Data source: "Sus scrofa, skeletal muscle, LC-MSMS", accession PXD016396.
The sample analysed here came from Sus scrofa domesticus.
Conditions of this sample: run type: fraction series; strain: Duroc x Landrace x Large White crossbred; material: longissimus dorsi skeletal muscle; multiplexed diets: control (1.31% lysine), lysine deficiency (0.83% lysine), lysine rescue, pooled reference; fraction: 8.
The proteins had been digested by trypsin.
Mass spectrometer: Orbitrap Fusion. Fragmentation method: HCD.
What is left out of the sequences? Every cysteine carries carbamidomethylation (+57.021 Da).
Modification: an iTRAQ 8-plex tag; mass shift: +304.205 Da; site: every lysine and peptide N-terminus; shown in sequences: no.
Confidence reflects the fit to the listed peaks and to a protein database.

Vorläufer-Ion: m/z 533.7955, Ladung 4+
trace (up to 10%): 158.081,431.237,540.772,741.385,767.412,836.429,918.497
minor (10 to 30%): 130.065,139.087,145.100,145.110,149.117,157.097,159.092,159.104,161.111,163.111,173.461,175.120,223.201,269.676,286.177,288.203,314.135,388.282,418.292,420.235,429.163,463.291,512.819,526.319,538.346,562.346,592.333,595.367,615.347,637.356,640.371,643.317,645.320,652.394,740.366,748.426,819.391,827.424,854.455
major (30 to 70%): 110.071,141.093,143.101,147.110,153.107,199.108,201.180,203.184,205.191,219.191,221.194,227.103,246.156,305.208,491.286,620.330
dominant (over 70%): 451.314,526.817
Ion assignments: 526.817 [b3++]; 451.314 [y1]; 305.208 [tag ion]; 491.286 [b1]; 620.330 [b2]; 538.346 [y2]; 652.394 [y4]; 595.367 [y3]; 159.092 [Imm-W]; 269.676 [y2++]; 463.291 [a1]; 592.333 [a2]; 540.772 [y8++]; 836.429 [y6-H2O]; 767.412 [y5]
Putative peptide: WEKPESDGGSK
ID confidence: 99%
Theoretical neutral mass: 2131.1678 Da
Explained intensity: 29%
Bond coverage: 8 of 10
Measured neutral mass: 2131.153 Da
Residues whose order the peaks leave open: P4-S6